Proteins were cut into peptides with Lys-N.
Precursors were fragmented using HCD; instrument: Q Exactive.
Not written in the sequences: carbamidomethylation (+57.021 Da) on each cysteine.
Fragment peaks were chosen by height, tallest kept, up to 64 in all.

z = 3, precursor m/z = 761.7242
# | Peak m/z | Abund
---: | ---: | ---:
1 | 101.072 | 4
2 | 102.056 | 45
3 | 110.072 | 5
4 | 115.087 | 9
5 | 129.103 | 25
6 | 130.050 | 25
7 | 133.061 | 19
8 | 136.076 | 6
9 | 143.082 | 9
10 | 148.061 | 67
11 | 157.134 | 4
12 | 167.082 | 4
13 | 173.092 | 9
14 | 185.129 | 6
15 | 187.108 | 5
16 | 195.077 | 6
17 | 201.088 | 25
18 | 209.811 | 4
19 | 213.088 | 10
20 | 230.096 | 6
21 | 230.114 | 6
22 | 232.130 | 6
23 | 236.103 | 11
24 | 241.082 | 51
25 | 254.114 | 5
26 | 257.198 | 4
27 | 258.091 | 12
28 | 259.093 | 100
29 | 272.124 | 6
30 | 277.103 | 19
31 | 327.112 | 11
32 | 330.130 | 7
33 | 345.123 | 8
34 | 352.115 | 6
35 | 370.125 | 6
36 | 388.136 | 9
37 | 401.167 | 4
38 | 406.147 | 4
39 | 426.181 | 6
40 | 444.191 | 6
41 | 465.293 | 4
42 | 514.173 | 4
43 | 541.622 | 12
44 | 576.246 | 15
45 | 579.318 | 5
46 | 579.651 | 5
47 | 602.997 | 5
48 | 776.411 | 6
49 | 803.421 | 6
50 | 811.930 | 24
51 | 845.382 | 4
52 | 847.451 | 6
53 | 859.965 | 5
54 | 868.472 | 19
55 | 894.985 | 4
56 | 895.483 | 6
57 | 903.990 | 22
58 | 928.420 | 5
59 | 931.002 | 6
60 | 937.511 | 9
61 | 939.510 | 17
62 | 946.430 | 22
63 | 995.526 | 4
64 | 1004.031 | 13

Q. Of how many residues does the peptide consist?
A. 20 residues long.

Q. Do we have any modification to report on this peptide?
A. No.

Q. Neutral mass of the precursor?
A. Neutral mass: 2282.151 Da; formula: (m/z − 1.00728) × 3.

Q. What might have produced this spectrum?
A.
1. KKAHEETIKQTQEALAAEEE | 0.99

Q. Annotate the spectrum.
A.
y1+ 148.06
y2+ 277.10
y3+ 406.15
b2+ 257.20
b2++ 129.10
b4+ 465.29
b8+ 937.51
b13++ 776.41
b14++ 811.93
b15++ 868.47
b16++ 903.99
b17++ 939.51
b18++ 1004.03
y1-H2O+ 130.05
y2-H2O+ 259.09
y3-H2O+ 388.14
b14-NH3++ 803.42
b15-NH3++ 859.97
b16-H2O++ 894.99
b16-NH3++ 895.48
b17-NH3++ 931.00
b18-NH3++ 995.53
internal AA-CO 115.09
internal AA 143.08
internal AL-CO 157.13
internal EA-CO 173.09
internal AL 185.13
internal EA 201.09
internal QT 230.11
internal AAE-H2O 254.11
internal AAE 272.12
internal AEE 330.13
internal AAEE 401.17
imm Q 101.07
imm E 102.06
imm H 110.07

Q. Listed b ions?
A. b2, b4, b8, b13, b14, b15, b16, b17 and b18.

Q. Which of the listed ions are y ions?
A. y1, y2 and y3.

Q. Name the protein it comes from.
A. Paramyosin (A0A1I8H0I2), residues 1042 to 1061; it is shared, with other genes numbering 10.

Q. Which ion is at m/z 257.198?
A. Ion b2+ is the peak at m/z 257.198: the first 2 residues (KK), charge 1+.